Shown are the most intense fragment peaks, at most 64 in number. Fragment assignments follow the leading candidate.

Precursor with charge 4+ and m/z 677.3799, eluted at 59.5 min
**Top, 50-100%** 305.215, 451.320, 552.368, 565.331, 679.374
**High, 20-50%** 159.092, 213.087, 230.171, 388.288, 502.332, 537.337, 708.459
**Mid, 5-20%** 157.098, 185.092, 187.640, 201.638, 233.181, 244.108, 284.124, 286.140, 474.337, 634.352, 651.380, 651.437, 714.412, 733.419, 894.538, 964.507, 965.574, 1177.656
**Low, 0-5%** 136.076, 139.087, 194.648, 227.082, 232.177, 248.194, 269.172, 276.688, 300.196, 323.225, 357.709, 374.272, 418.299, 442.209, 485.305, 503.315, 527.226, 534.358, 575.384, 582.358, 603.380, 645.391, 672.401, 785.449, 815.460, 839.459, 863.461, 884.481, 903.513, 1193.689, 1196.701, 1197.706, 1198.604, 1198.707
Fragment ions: 451.320 -> y1 +K(+304.21); 552.368 -> y2 +T; 276.688 -> y2(2+); 651.437 -> y3 +V; 708.459 -> y4 +G; 894.538 -> y5 +W; 965.574 -> y6 +A; 1177.656 -> y8 +PD; 565.331 -> b2 +(+304.21)-PY; 679.374 -> b3 +N; 863.461 -> b5 +PS; 534.358 -> y2-H2O; 374.272 -> a1; 537.337 -> a2; 651.380 -> a3; 157.098 -> int(GV); 185.092 -> int(PS); 213.087 -> int(PD); 244.108 -> int(WG); 284.124 -> int(PDA); 527.226 -> int(PDAWG); 645.391 -> int(K(+304.21)PD); 136.076 -> imm Y; 159.092 -> imm W; 305.215 -> whole tag
Proposed peptide: (+304.21)-PYNPSM(+15.99)SK(+304.21)PDAWGVTK(+304.21)
Confidence in the match: strong, 90%
Modifications: a TMTpro tag on the N-terminus, oxidation on M6, a TMTpro tag on K8 and a TMTpro tag on K16; Calculated mass: 2705.4669 Da; Error: +8.7 ppm; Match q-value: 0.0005

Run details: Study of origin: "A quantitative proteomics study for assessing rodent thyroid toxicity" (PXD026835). Source organism: Rattus norvegicus. Sample conditions: strain: Wistar (RjHan:WI), male; material: liver; fraction: 1. Proteolytic enzyme: trypsin. The peptide ions were fragmented by HCD; the mass spectrometer was Q Exactive HF.